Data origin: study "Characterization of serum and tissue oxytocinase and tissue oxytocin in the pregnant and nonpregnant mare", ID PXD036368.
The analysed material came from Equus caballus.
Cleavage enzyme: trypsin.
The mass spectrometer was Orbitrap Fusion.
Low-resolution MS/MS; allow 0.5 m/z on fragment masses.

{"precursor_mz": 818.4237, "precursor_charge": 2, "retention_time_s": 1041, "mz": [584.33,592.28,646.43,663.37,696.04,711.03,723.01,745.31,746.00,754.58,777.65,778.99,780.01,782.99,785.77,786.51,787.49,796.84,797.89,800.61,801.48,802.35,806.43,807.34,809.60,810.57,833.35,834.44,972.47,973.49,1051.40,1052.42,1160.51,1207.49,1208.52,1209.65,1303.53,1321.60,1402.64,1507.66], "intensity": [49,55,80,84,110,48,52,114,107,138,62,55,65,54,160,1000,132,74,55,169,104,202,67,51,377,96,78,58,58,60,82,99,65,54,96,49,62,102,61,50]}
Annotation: [(809.60, "prec-H2O++"), (754.58, "y12++"), (745.31, "b12++ or y12-H2O++"), (696.04, "b11++"), (1160.51, "y9"), (1402.64, "y11-H2O"), (1507.66, "y12"), (711.03, "y11++")]
Putative peptide: KSFLYEQEEHVVK (75%) / KADIGVAM(ox)GIAGSDVSK via the M+1 peak (5%)
More than one sequence is compatible with the scan.
Precursor neutral mass: 1634.833 Da